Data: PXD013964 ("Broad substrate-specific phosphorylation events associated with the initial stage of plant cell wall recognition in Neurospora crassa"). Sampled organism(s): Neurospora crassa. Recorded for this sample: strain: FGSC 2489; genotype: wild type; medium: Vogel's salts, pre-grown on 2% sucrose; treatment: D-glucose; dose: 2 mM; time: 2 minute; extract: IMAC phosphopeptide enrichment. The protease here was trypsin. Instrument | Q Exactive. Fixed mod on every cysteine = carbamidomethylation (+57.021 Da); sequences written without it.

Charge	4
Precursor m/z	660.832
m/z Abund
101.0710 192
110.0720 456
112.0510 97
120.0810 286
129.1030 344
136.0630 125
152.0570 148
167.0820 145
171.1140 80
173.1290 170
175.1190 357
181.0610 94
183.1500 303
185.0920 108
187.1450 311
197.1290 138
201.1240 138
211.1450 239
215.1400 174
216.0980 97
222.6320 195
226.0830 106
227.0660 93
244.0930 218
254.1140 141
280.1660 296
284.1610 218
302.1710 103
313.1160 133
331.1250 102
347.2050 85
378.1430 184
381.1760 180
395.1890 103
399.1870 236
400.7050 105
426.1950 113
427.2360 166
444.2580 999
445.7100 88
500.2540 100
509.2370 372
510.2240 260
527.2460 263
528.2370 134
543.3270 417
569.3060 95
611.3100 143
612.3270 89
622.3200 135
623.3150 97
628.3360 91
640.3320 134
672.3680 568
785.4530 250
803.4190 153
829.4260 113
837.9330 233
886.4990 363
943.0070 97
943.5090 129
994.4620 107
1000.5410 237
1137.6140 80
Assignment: QDSLTIPLS(+79.97)PSVANHNTIEVPATR, probability 98%
Mods: phosphorylation on S9 | From protein: HAD-superfamily hydrolase (cut-1, V5IM63)
Annotation: 101.0710 a1 | 110.0720 H immonium | 167.0820 int(PS-H2O) | 171.1140 int(VA) | 173.1290 int(SL-CO) | 175.1190 y1 | 183.1500 int(IP-CO) | 185.0920 int(PS) | 187.1450 int(LT-CO) | 197.1290 int(VP) | 201.1240 int(SL) | 211.1450 int(IP) | 215.1400 int(LT) | 216.0980 a2 | 222.6320 y4++ | 226.0830 b2-H2O | 227.0660 b2-NH3 | 244.0930 b2 | 284.1610 int(PSV) | 302.1710 int(SLT) | 313.1160 b3-H2O | 331.1250 b3 | 347.2050 y3 | 378.1430 int(PLS(+79.97)) | 426.1950 b4-H2O | 444.2580 y4 | 527.2460 b5-H2O | 543.3270 y5 | 569.3060 y10++ | 640.3320 b6-H2O | 672.3680 y6 | 785.4530 y7 | 803.4190 y15++ | 837.9330 y16-H3PO4++ | 886.4990 y8 | 943.0070 y18-H3PO4++ | 943.5090 y18-H3PO4++ 13C | 1000.5410 y9